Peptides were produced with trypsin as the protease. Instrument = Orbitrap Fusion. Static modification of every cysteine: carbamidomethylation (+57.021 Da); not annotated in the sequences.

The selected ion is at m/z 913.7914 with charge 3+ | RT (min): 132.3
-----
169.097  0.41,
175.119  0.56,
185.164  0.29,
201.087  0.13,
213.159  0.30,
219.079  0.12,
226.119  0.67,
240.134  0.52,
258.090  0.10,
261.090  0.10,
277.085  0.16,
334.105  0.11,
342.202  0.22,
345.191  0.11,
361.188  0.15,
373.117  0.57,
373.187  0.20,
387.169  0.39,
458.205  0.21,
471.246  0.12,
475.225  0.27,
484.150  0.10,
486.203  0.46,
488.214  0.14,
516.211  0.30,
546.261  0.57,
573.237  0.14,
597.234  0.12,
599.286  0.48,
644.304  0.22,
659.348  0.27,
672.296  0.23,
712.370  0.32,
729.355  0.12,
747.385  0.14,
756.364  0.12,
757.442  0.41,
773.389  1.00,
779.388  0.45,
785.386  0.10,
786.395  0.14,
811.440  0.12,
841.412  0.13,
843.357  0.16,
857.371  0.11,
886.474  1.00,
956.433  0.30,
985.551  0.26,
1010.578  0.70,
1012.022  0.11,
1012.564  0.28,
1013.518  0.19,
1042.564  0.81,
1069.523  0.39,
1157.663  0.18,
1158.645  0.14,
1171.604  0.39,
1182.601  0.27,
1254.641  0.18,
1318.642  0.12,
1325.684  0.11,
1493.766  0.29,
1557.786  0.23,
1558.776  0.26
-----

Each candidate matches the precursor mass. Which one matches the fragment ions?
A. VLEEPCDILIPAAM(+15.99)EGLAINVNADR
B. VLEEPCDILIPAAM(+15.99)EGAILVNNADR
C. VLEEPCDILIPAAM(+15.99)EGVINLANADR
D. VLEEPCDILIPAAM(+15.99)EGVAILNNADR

The answer is VLEEPCDILIPAAM(+15.99)EGVINLANADR, option C. Count the b and y ions that match: 16 for A, 16 for B, 19 for C and 17 for D.

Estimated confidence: 0.99
Marked peaks: internal-PA = 169.097, y1+ = 175.119, a2+ = 185.164, b2+ = 213.159, internal-AM(+15.99) = 219.079, internal-PAA = 240.134, internal-PC = 258.090, internal-M(+15.99)E = 277.085, internal-M(+15.99)EG = 334.105, b3+ = 342.202, y3+ = 361.188, internal-PCD = 373.117, internal-PAAM(+15.99) = 387.169, b4+ = 471.246, y4+ = 475.225, internal-PCDI = 486.203, internal-PAAM(+15.99)E = 516.211, y5+ = 546.261, internal-PAAM(+15.99)EG = 573.237, internal-PCDIL = 599.286, y6+ = 659.348, internal-PCDILI = 712.370, y15-CH4SO++ = 747.385, y7-NH3+ = 756.364, y7+ = 773.389, y15++ = 779.388, b7+ = 843.357, y8+ = 886.474, b8+ = 956.433, y9+ = 985.551, y10+ = 1042.564, b9+ = 1069.523, y11+ = 1171.604, b10+ = 1182.601, y12-CH4SO+ = 1254.641, y12+ = 1318.642, y13-CH4SO+ = 1325.684, y15-CH4SO+ = 1493.766